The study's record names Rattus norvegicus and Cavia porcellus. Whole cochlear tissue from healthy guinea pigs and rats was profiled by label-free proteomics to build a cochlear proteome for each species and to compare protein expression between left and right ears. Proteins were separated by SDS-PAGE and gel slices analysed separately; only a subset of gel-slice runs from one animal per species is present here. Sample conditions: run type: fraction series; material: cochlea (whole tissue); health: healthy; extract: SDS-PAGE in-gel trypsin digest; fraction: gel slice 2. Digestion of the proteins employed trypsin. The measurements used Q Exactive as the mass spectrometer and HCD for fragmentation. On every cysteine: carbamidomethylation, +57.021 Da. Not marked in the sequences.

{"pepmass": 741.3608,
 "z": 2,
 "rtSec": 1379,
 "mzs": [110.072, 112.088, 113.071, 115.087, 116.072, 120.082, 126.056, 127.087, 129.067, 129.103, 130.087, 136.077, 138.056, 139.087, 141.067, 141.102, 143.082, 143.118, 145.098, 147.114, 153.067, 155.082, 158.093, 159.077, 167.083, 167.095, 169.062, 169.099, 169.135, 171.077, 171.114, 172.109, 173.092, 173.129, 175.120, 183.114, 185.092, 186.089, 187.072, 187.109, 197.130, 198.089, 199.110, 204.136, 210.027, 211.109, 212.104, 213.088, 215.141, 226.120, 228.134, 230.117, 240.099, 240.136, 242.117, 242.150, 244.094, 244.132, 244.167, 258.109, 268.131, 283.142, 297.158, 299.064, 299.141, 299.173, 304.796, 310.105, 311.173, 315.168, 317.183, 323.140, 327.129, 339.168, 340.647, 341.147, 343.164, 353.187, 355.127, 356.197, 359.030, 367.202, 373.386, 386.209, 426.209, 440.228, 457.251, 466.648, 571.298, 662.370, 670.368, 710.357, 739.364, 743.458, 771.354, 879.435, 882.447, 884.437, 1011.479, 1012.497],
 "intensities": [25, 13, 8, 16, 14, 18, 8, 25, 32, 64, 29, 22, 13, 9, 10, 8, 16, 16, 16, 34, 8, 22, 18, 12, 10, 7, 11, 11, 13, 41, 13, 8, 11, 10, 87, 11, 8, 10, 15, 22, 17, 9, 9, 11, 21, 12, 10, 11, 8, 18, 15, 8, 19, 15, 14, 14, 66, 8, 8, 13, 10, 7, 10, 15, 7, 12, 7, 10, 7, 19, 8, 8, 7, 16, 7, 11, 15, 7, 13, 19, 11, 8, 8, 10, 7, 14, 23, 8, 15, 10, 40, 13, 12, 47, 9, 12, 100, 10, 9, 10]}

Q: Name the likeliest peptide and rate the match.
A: GADVQEPDVNPQGR (0.99)

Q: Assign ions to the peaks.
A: 175.120 y1, 457.251 y4, 571.298 y5, 670.368 y6, 882.447 y8, 1011.479 y9, 129.067 b2, 244.094 b3, 343.164 b4, 158.093 y1-17, 440.228 y4-17, 315.168 a4, 283.142 internal-PQG, 311.173 internal-VNP, 112.088 imm(R-17)